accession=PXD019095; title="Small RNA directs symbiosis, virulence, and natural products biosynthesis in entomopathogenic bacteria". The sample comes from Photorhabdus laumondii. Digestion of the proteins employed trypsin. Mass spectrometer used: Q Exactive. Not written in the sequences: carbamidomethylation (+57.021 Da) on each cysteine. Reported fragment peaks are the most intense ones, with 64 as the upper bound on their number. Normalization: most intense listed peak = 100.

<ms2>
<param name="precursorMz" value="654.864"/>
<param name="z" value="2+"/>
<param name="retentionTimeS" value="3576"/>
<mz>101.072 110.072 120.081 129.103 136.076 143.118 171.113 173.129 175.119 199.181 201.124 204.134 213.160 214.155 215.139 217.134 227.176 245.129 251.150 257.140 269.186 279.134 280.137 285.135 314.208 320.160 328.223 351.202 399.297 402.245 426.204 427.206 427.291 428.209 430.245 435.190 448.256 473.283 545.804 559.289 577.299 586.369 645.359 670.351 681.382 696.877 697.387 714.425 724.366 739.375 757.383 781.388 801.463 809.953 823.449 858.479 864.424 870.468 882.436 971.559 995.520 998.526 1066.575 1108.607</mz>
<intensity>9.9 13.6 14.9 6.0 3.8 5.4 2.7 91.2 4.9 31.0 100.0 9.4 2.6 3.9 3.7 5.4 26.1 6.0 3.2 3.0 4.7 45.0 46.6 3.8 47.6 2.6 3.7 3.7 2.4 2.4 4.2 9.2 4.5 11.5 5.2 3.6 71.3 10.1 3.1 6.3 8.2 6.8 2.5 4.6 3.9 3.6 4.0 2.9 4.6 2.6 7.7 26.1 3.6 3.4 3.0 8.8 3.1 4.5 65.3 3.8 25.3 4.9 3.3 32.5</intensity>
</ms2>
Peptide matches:
- TVLITGFEPFGK (confidence 99%)
PTMs: none
Molecular formula: C63H97N13O17
Matched intensity: 70%
Cleavages seen: 9 of 11
Protein: Pyrrolidone-carboxylate peptidase 2 (pcp2, Q7MZ76)
Order taken from the database: T1-V2, G11-K12
Peak identities: 201.124 (b2), 173.129 (a2), 448.256 (y4), 882.436 (y8), 314.208 (b3), 1108.607 (y10), 199.181 (LI-CO internal), 227.176 (LI internal), 781.388 (y7), 995.520 (y9), 120.081 (imm(F)), 204.134 (y2), 577.299 (y5), 559.289 (y5-H2O), 245.129 (PF internal), 129.103 (y1-H2O), 217.134 (PF-CO internal), 430.245 (y4-H2O), 724.366 (y6), 427.291 (b4), 328.223 (LIT internal), 351.202 (y3), 215.139 (IT internal), 435.190 (TGFE internal), 545.804 (y10-H2O²⁺), 864.424 (y8-H2O), 714.425 (b7-H2O), 213.160 (VL internal), 399.297 (a4)